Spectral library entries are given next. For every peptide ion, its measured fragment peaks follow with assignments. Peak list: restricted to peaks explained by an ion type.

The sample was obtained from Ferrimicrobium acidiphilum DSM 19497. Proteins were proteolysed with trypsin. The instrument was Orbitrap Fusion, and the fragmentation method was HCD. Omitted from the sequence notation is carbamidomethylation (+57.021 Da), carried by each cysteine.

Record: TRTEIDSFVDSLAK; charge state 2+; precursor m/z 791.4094
147.1120 22 y1
200.1377 9 y2-H2O
218.1494 39 y2
331.2322 9 y3
418.2660 47 y4
475.7299 10 b8^2
488.2477 13 b4
525.2687 9 b9^2
533.2915 13 y5
582.7819 24 b10^2
617.2914 20 b11-H2O^2
626.2967 20 b11^2
673.8262 9 b12-H2O^2
716.3582 62 b6
718.3553 8 b13^2
782.4045 55 parent-H2O^2
803.3934 13 b7
866.4635 52 y8
950.4598 26 b8
981.4831 11 y9
1049.5275 27 b9
1094.5718 14 y10
1164.5531 100 b10
1233.5765 22 b11-H2O
1251.5815 45 b11
1324.6738 23 y12
1336.6716 22 a12
1364.6644 61 b12
1435.7042 74 b13
Probability correct: 0.99

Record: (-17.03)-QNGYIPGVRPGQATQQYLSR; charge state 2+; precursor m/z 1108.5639
175.1187 17 y1
245.1236 6 y2-NH3
262.1517 3 y2
283.1041 15 b3
358.2091 3 y3-NH3
418.1733 27 a4
446.1682 55 b4
531.2569 5 a5
538.3027 4 y4
559.2537 17 b5
666.3566 5 y5
820.9326 45 y15-NH3^2
829.4464 23 y15^2
877.4724 4 y16-NH3^2
885.9896 4 y16^2
895.4709 4 y7
940.5061 4 a9
966.5031 5 y8
968.5004 24 b9
1099.5646 49 parent-H2O^2
1100.0631 100 parent-NH3^2
1248.6367 52 y11
1387.7070 12 y12-NH3
1422.7284 6 b14
1543.8152 5 y14-NH3
1550.7670 7 b15
1640.8535 73 y15-NH3
1678.8337 10 b16
1841.9257 5 b17
1954.9789 5 b18
Probability correct: 0.99

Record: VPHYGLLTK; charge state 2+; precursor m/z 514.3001
110.0710 11 imm. H
129.1021 28 y1-H2O
147.1125 14 y1
169.1334 7 a2
197.1275 7 b2
235.1189 15 internal PH
248.1606 21 y2
334.1842 8 b3
416.2409 100 y7^2
464.7674 94 y8^2
531.3489 17 y5
667.3504 8 b6
681.3707 8 internal PHYGLL
694.4133 31 y6
831.4710 29 y7
928.5276 9 y8
Probability correct: 0.99